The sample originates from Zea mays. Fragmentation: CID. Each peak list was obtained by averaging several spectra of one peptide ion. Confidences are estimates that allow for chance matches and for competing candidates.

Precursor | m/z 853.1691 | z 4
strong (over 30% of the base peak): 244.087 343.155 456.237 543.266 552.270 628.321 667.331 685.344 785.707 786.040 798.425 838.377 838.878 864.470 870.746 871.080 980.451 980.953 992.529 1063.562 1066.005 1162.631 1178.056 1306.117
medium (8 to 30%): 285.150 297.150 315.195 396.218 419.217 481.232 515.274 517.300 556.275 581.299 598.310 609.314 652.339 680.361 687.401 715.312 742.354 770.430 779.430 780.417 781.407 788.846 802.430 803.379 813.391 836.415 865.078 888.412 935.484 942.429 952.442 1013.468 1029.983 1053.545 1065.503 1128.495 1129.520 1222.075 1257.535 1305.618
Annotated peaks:
- int(PGAA), 297.150
- int(PGAAV), 396.218
- y4, 419.217
- int(PASPGA), 481.232
- y5, 556.275
- y13^2+, 715.312
- y6, 742.354
- b8-18, 781.407
- y23^3+, 786.040
- y14^2+, 788.846
- y7, 813.391
- y15^2+, 838.377
- y15^2+ iso1, 838.878
- y26^3+, 871.080
- y8, 942.429
- y17^2+, 952.442
- y18^2+, 980.953
- y9, 1013.468
- y20^2+, 1066.005
- y10, 1128.495
- y24^2+, 1222.075
- y11, 1257.535
- y26^2+, 1306.117
Interpretation: DQ(deam)VIATGLPASPGAAVGQ(deam)VVFTAEDAEAWHSQGK
Match confidence: confident
Calculated mass: 3408.6474 Da | Bond coverage: 17 of 33 | Source protein: Pyruvate, phosphate dikinase 1, chloroplastic (PPDK1, P11155) | Order taken from the database: D1-L8, P9-A10, P12-A14, A15-V16, Q18-V19, T22-A23, S31-K34